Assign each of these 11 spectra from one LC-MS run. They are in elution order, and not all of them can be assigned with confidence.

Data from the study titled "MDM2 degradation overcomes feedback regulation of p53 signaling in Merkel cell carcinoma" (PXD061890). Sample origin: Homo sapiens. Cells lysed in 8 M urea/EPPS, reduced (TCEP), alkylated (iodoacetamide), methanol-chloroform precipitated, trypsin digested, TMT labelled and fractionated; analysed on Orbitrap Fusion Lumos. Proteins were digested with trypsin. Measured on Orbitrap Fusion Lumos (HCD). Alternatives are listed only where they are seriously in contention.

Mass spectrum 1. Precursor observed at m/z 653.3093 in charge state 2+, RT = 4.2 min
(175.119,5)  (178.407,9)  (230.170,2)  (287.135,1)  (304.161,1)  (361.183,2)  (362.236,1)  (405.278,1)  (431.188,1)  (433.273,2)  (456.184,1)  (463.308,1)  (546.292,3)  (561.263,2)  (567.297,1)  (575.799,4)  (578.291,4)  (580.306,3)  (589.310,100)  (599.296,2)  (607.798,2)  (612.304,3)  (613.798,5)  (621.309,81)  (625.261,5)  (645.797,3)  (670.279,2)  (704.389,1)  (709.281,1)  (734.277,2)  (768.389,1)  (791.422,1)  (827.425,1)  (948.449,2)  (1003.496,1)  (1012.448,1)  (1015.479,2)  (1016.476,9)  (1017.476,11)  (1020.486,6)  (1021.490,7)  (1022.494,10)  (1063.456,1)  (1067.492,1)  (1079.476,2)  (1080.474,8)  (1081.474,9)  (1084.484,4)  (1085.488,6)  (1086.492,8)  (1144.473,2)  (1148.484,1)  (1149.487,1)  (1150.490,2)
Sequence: (+304.21)-GAM(+15.99)TSSM(+15.99)ER
Chance of being right: 0.90
Precursor error: +1.2 ppm; Bond coverage: 7 of 8; Observed mass: 1304.604 Da
Fragment assignments: 621.309 precursor-CH4SO 2+, 175.119 y1, 625.261 y5, 580.306 b3, 433.273 b2, 561.263 y5-CH4SO, 405.278 a2, 791.422 b6-CH4SO, 709.281 y6-NH3, 362.236 b1, 704.389 b5-CH4SO, 768.389 b5, 1067.492 b8-CH4SO, 304.161 y2, 287.135 y2-NH3

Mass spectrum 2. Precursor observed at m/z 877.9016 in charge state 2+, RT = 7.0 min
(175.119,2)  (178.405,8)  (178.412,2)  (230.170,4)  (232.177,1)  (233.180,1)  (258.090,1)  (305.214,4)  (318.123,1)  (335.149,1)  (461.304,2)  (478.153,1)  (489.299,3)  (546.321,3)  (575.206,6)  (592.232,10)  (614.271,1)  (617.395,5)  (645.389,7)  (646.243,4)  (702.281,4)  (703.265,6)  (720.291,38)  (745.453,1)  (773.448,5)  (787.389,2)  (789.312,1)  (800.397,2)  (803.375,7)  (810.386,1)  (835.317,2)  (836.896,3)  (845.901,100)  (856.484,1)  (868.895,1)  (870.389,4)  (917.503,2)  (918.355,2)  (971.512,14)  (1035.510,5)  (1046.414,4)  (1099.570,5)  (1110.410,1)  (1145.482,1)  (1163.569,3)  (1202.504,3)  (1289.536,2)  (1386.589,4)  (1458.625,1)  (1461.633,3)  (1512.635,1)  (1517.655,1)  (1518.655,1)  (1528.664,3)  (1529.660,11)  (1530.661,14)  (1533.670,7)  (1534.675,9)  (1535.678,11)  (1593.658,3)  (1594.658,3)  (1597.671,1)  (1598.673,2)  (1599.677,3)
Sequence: unknown
Observed mass: 1753.789 Da

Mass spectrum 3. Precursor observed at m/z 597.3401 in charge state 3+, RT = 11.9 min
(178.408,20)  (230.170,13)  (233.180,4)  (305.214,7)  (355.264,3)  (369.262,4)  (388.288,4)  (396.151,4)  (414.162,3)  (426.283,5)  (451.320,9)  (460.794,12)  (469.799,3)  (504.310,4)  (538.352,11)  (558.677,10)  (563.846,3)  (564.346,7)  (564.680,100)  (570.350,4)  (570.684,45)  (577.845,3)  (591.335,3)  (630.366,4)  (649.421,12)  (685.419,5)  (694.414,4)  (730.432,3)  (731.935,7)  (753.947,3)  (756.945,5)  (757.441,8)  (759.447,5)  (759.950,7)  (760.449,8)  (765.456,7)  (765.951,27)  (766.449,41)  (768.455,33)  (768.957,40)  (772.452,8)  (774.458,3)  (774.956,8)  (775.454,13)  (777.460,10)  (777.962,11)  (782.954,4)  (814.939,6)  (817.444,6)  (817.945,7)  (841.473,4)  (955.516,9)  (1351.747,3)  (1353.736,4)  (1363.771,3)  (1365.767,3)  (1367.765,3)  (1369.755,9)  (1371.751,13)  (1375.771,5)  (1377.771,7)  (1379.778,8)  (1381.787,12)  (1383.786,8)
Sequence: none found
Observed mass: 1788.998 Da

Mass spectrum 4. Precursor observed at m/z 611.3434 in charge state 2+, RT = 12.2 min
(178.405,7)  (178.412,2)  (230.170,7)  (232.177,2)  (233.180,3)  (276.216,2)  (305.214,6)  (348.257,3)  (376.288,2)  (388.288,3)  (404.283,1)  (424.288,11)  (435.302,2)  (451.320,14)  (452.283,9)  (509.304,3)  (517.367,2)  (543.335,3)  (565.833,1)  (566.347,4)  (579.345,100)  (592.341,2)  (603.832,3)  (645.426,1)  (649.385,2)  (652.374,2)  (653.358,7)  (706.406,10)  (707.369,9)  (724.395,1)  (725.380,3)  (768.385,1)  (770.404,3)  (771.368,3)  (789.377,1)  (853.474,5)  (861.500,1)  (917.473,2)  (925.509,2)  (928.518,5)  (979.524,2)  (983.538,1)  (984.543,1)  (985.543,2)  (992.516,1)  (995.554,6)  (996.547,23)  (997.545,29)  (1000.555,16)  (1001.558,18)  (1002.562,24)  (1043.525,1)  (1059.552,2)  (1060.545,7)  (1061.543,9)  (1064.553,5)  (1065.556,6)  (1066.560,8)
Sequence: not identified
Observed mass: 1220.672 Da

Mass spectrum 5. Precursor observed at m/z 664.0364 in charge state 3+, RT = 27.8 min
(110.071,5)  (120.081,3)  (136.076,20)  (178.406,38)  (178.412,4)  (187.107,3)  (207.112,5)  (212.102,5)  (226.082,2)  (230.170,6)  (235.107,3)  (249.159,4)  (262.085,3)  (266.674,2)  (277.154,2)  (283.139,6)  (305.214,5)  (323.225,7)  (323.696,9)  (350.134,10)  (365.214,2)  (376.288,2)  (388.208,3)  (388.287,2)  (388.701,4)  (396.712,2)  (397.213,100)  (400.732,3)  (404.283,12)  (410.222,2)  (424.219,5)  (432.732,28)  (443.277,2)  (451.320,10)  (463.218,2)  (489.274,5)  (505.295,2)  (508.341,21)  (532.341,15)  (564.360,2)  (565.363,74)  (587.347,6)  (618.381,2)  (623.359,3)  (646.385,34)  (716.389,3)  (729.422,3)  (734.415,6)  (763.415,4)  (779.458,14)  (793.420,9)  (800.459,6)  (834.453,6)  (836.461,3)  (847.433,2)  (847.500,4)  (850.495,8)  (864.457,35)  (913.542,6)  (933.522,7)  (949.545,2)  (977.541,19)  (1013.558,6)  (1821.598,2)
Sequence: (+304.21)-VQNM(+15.99)ALYADVGGK(+304.21)
Chance of being right: 0.99
Precursor error: +1.2 ppm; Bond coverage: 11 of 12; Observed mass: 1989.087 Da
Fragment assignments: 565.363 y3, 864.457 b5, 646.385 b3, 508.341 y2, 136.076 imm(Y), 977.541 b6, 532.341 b2, 779.458 y5, 404.283 b1, 350.134 YAD internal, 451.320 y1, 793.420 b4, 850.495 y6, 913.542 b6-CH4SO, 1013.558 y7, 800.459 b5-CH4SO, 305.214 cleaved tag, 207.112 YA-CO internal, 249.159 LY-CO internal, 836.461 a5, 729.422 b4-CH4SO, 235.107 YA internal, 262.085 NM(+15.99) internal, 847.433 b5-NH3, 376.288 a1, 949.545 a6, 463.218 LYAD internal, 277.154 LY internal

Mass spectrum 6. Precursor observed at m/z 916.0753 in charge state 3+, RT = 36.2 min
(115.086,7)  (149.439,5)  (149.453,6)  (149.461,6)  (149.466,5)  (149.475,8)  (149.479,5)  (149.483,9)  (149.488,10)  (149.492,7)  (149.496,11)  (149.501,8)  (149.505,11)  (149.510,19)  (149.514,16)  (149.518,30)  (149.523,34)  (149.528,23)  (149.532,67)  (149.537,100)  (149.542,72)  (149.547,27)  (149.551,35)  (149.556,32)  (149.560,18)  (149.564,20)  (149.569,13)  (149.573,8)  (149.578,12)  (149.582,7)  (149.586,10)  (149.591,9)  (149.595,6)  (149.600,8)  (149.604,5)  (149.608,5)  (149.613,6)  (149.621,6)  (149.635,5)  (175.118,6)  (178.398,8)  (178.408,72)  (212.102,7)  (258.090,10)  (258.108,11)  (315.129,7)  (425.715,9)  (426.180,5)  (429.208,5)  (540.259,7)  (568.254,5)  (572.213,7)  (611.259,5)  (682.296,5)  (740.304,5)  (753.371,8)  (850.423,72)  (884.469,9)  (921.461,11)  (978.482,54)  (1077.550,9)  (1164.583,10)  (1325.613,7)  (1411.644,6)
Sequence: (+42.01)-SAGGPC(+57.02)PAAAGGGPGGASC(+57.02)SVGAPGGVSMFR
Chance of being right: 0.90
Precursor error: -0.6 ppm; Bond coverage: 13 of 30; Observed mass: 2745.204 Da
Fragment assignments: 850.423 y8, 978.482 y10, 258.108 b3, 921.461 y9, 1164.583 y12, 425.715 y8 2+, 1077.550 y11, 753.371 y7, 572.213 b6, 315.129 b4, 540.259 y4, 212.102 GGP internal, 1411.644 y14, 175.118 y1, 740.304 b8, 426.180 PC(+57.02)PA internal, 568.254 PC(+57.02)PAAA internal

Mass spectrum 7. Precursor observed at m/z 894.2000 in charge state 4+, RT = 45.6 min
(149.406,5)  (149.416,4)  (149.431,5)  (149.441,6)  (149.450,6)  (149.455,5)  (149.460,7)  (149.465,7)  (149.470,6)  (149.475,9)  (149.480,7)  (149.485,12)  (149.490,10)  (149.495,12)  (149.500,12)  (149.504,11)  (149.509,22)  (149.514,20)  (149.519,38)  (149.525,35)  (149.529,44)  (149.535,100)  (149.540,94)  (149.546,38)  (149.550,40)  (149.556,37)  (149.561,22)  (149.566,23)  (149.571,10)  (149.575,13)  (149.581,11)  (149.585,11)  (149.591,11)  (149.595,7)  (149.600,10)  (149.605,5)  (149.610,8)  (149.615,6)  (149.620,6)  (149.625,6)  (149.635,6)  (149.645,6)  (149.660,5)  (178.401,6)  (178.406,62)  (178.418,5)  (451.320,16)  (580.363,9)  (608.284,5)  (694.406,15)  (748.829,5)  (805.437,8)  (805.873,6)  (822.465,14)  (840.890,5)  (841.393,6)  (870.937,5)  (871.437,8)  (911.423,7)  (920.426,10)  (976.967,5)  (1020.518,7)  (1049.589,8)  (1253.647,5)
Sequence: no peptide assigned
Observed mass: 3572.771 Da

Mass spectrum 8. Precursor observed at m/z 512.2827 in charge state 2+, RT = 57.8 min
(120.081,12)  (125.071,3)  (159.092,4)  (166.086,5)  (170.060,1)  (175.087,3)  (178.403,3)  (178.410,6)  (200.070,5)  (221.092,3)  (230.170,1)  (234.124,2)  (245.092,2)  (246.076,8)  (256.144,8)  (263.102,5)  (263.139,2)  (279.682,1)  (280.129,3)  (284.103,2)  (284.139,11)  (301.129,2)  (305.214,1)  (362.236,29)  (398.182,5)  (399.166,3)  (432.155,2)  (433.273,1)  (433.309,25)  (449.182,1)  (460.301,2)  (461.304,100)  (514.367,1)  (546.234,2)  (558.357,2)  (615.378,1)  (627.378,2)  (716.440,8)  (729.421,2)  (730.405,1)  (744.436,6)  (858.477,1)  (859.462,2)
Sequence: unidentified
Observed mass: 1022.551 Da

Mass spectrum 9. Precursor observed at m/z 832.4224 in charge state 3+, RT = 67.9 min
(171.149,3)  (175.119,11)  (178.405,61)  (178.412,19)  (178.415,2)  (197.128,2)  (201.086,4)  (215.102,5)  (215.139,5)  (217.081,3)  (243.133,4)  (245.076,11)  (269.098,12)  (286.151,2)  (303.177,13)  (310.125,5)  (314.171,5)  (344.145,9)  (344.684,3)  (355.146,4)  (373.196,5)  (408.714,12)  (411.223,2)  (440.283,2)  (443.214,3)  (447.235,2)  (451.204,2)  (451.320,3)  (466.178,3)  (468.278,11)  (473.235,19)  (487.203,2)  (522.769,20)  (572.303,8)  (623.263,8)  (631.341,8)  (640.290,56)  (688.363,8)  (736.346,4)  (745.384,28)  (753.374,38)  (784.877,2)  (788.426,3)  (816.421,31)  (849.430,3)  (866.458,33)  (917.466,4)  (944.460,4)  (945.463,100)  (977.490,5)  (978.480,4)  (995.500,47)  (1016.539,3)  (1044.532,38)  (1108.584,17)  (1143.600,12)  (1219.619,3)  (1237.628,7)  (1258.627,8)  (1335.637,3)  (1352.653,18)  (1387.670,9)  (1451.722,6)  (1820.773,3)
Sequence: unknown
Observed mass: 2494.245 Da

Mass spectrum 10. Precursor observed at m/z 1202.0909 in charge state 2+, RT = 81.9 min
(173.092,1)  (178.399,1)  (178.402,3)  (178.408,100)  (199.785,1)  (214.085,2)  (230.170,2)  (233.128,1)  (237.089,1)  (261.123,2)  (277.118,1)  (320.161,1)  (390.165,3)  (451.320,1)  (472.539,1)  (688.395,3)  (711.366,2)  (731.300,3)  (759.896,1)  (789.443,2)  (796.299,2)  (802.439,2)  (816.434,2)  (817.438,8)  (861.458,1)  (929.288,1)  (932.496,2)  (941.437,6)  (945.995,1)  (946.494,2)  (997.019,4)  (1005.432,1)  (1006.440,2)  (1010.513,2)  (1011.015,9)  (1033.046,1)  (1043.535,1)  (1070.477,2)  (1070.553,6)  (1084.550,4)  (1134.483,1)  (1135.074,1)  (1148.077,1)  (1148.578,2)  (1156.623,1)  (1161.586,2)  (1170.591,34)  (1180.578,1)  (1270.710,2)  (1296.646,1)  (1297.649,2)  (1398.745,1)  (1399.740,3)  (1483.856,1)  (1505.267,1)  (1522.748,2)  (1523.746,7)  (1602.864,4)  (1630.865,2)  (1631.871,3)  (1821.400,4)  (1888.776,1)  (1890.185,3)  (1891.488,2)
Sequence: no confident match
Observed mass: 2402.167 Da

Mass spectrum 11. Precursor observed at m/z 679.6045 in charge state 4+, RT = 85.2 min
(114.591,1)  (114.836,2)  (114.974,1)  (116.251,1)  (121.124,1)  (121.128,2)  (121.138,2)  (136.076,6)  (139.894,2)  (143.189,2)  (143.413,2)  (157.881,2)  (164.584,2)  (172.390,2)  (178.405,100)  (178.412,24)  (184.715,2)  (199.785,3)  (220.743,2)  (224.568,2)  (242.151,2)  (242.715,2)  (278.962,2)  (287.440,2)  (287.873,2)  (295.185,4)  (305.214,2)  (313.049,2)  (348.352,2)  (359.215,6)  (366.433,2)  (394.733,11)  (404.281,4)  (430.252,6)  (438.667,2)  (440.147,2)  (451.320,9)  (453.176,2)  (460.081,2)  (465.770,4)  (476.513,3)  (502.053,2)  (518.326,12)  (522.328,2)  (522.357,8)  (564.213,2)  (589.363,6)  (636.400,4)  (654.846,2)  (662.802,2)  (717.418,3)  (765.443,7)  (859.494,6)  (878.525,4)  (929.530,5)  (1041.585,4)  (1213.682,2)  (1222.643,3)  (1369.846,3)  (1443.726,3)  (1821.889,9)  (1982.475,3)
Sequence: (+304.21)-VNAQAAAYEYM(+15.99)AAYIENAK(+304.21)
Chance of being right: 0.99
Precursor error: +0.7 ppm; Bond coverage: 12 of 18; Observed mass: 2714.389 Da
Fragment assignments: 518.326 b2, 451.320 y1, 522.357 y2, 765.443 y4, 859.494 b6, 589.363 b3, 136.076 imm(Y), 636.400 y3, 404.281 b1, 878.525 y5, 1041.585 y6, 717.418 b4, 1222.643 b9, 440.147 EYM(+15.99) internal, 453.176 YM(+15.99)AA internal, 305.214 cleaved tag